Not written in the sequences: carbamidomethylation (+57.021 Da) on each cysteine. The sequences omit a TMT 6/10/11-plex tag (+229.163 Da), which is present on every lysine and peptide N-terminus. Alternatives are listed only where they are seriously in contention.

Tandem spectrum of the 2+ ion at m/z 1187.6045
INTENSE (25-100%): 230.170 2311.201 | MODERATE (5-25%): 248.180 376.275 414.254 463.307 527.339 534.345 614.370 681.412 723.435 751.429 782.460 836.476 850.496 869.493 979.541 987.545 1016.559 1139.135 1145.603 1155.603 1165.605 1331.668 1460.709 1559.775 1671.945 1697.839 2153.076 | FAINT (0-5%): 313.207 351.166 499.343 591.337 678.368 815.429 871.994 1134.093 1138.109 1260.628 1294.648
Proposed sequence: M(+15.99)TLSHVEADEFSTFASK
Confidence in the match: confident, 99%
Elemental formula: C99[13C]8H166N22[15N]2O34S
Calculated mass: 2373.1928 Da
Matched intensity: 53%
Bond coverage: 14 of 16
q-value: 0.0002
Neutral mass: 2373.194 Da
Residues the ladder does not order: M1-L3
Interpreted peaks:
y1: 376.275
y2: 463.307
y3: 534.345
y4: 681.412
y5: 782.460
y6: 869.493
y7: 1016.559
y8: 1145.603
y9: 1260.628
y10: 1331.668
y11: 1460.709
y12: 1559.775
b3: 591.337
b4: 678.368
b5: 815.429
b2-CH4SO: 414.254
b3-CH4SO: 527.339
b4-CH4SO: 614.370
b5-CH4SO: 751.429
b6-CH4SO: 850.496
b7-CH4SO: 979.541
b9-CH4SO: 1165.605
b10-CH4SO: 1294.648
precursor-CH4SO^2: 1155.603
whole tag: 230.170

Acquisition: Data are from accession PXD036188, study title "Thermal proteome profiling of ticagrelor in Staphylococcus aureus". The sample is from Staphylococcus aureus. Sample conditions: tmt mix: ticagrelor doses and temperatures (2D thermal proteome profiling). Proteolysis: trypsin. The measurements were made on Q Exactive.